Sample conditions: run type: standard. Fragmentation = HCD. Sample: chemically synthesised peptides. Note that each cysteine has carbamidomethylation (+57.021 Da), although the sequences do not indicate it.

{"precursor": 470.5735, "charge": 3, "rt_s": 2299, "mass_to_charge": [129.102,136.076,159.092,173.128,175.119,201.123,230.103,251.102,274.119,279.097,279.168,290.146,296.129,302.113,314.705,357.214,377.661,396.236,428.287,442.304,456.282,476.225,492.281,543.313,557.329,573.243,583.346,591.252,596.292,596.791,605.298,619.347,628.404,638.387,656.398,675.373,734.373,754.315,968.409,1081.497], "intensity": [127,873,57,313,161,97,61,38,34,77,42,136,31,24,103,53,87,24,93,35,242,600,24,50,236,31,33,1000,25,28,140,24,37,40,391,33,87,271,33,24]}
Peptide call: TVKIDVYDWDR
Chance of being right: 99%
Mass error: -0.0 ppm
Intensity explained: 90%
Neutral mass: 1408.699 Da
Order taken from the database: T1-V2
Annotation: 175.119 = y1; 290.146 = y2; 476.225 = y3; 591.252 = y4; 296.129 = y4++; 754.315 = y5; 377.661 = y5++; 968.409 = y7; 1081.497 = y8; 605.298 = y9++; 201.123 = b2; 442.304 = b4; 557.329 = b5; 279.168 = b5++; 656.398 = b6; 230.103 = y3-NH3++; 573.243 = y4-H2O; 596.292 = y9-H2O++; 596.791 = y9-NH3++; 638.387 = b6-H2O; 173.128 = a2; 628.404 = a6; 251.102 = internal-YD-CO; 274.119 = internal-DW-CO; 279.097 = internal-YD; 302.113 = internal-DW; 357.214 = internal-KID; 456.282 = internal-VKID; 136.076 = imm Y; 159.092 = imm W